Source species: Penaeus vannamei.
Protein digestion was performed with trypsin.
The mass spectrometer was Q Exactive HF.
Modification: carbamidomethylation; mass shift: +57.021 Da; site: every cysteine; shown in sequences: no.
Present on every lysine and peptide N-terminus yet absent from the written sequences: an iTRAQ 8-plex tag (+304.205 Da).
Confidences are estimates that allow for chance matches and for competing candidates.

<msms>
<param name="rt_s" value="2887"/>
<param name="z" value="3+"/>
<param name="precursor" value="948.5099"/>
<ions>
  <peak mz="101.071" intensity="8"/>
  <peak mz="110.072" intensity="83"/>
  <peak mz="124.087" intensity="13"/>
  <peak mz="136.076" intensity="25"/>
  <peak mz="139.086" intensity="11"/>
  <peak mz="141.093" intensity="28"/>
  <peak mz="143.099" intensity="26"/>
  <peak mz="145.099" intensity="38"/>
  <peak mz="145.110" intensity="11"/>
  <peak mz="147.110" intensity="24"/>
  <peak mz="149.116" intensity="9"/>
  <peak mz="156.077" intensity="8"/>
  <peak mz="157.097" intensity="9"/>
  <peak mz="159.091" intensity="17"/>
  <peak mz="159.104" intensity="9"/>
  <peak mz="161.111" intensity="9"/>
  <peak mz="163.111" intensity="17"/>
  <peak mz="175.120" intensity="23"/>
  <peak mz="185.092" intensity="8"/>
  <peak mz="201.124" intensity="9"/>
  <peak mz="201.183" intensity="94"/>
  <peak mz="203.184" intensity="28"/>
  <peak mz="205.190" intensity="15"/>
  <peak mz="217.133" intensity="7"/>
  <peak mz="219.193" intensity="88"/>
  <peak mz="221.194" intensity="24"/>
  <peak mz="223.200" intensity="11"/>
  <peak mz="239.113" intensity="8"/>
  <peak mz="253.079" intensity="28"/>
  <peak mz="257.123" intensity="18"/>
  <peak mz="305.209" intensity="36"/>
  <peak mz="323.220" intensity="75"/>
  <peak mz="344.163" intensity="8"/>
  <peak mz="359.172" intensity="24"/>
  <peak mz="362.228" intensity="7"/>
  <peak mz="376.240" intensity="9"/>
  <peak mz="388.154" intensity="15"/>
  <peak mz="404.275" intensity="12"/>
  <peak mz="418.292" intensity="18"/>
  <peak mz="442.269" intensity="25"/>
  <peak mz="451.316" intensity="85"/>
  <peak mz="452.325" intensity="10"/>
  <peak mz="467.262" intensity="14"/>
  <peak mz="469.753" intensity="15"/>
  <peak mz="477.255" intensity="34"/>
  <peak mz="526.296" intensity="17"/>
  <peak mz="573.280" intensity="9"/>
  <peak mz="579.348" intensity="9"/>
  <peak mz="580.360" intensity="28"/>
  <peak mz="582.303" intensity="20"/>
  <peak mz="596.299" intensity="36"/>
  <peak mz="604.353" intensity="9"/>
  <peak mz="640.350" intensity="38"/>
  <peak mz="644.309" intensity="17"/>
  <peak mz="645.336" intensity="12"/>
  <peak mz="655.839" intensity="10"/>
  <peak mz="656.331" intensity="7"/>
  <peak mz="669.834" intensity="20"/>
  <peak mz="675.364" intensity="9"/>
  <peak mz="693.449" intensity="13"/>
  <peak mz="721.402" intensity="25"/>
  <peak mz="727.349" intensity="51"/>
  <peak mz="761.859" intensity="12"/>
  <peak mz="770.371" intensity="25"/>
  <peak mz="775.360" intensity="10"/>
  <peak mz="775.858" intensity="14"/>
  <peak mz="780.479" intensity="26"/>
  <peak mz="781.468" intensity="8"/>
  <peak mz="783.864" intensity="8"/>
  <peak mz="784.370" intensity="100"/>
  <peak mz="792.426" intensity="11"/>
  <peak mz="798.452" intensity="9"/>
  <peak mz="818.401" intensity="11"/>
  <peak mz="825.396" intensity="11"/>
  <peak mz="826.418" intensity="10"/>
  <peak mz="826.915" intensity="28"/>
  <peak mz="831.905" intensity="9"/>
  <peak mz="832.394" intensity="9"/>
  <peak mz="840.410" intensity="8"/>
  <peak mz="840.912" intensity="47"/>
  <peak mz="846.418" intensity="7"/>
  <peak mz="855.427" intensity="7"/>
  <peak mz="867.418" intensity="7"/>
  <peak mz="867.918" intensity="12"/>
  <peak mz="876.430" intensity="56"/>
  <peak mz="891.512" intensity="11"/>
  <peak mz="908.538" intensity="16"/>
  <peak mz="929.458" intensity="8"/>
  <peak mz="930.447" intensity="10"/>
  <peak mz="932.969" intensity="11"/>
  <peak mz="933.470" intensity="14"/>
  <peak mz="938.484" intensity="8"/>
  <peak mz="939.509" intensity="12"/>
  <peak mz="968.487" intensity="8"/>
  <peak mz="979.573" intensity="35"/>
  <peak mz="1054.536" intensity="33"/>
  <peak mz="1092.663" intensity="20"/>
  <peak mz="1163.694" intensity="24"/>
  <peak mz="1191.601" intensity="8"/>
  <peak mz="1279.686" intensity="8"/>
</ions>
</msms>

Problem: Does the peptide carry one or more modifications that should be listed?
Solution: No modification to report.

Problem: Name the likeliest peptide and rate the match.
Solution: {"TSIDAFDHFDNIALAQSLEK": "99%"}

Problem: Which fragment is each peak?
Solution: 784.370 b11^2, 451.316 y1, 110.072 Imm-H, 876.430 b13^2, 727.349 b10^2, 840.912 b12^2, 596.299 b8^2, 979.573 y6, 1054.536 b7, 580.360 y2, 780.479 y4, 721.402 b4, 1163.694 y8, 1092.663 y7, 669.834 b9^2, 908.538 y5, 933.470 b14^2 isotope, 775.858 b11-17^2, 693.449 y3, 867.918 b13-17^2, 939.509 b6, 891.512 y5-17, 932.969 b14^2, 775.360 b11-18^2, 831.905 b12-18^2, 832.394 b12-17^2, 1191.601 b8, 101.071 Imm-Q, 968.487 b15^2, 867.418 b13-18^2

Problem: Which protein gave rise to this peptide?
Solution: Clathrin heavy chain (A0A1B1LJC9), residues 1489 to 1508 (shared; other genes: 1).

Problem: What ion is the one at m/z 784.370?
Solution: At m/z 784.370 the ion is b11^2, which denotes the first 11 residues (TSIDAFDHFDN), charge 2+.

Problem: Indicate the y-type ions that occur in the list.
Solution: y1, y2, y3, y4, y5, y6, y7 and y8.